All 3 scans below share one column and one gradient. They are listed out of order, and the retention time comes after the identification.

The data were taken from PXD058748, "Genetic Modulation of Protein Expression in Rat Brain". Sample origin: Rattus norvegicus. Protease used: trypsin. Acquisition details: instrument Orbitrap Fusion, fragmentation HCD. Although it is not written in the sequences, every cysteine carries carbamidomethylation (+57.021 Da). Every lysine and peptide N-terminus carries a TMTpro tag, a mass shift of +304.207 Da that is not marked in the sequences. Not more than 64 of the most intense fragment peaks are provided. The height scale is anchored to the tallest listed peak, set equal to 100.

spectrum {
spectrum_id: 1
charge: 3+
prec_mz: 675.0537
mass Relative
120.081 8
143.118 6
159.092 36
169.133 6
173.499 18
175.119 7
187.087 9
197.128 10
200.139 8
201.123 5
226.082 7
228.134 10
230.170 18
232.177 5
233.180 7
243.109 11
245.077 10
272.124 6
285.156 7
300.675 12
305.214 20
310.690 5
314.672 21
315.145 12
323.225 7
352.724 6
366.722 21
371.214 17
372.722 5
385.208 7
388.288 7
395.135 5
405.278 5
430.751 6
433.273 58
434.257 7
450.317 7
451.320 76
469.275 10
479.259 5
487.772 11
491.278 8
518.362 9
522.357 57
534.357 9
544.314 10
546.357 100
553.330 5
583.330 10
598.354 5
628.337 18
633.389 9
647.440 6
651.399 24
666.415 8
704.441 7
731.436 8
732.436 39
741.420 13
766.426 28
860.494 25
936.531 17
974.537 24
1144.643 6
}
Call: QIWQNLGLDEAK 0.99
Interpreted peaks: 546.357: b(2); 451.320: y(1); 433.273: b(1); 522.357: y(2); 732.436: b(3); 159.092: immonium W; 766.426: y(4); 860.494: b(4); 974.537: b(5); 651.399: y(3); 305.214: tag ion; 936.531: y(6); 315.145: internal WQ; 243.109: internal QN; 245.077: internal DE; 228.134: internal NL; 633.389: y(3)-H2O; 518.362: a(2); 200.139: internal NL-CO; 704.441: a(3); 285.156: internal NLG; 1144.643: b(7); 405.278: a(1)
RT: 80.7 min

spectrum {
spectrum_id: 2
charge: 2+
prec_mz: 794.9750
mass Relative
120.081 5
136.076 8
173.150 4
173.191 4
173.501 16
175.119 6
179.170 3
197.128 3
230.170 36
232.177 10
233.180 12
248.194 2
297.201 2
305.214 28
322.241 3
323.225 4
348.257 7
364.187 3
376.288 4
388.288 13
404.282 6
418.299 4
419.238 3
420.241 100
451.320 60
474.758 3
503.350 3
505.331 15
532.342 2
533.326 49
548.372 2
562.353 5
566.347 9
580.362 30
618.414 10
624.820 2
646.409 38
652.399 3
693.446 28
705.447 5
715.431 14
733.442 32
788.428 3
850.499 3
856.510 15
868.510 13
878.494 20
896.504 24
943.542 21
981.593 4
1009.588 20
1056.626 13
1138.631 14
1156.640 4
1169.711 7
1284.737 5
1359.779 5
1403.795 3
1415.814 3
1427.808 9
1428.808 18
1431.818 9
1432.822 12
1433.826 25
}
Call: DILSYLEK 0.99
Interpreted peaks: 420.241: b(1); 451.320: y(1); 533.326: b(2); 646.409: b(3); 733.442: b(4); 580.362: y(2); 305.214: tag ion; 693.446: y(3); 896.504: b(5); 943.542: y(5); 1009.588: b(6); 878.494: b(5)-H2O; 505.331: a(2); 856.510: y(4); 715.431: b(4)-H2O; 1138.631: b(7); 1056.626: y(6); 868.510: a(5); 618.414: a(3); 136.076: immonium Y; 1169.711: y(7); 705.447: a(4); 562.353: y(2)-H2O; 981.593: a(6); 364.187: internal LSY
RT: 90.1 min

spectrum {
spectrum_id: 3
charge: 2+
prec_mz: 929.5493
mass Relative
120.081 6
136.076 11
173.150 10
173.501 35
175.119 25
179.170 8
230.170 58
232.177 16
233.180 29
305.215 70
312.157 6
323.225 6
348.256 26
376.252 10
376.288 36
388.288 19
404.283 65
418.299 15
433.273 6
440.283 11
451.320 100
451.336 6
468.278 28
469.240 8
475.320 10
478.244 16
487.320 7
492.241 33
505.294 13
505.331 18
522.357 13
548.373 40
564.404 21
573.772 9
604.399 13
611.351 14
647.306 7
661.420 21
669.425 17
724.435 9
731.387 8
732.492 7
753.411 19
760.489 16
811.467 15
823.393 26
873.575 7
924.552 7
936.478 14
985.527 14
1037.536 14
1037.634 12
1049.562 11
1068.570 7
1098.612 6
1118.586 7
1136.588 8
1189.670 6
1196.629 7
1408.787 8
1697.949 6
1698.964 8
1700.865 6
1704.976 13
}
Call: VTVGVIGSGDFAK 0.99
Interpreted peaks: 451.320: y(1); 305.215: tag ion; 404.283: b(1); 376.288: a(1); 661.420: b(4); 505.331: b(2); 669.425: y(3); 760.489: b(5); 985.527: y(7); 522.357: y(2); 604.399: b(3); 487.320: b(2)-H2O; 873.575: b(6); 732.492: a(5); 120.081: immonium F; 1189.670: b(10); 1098.612: y(8)
RT: 70.3 min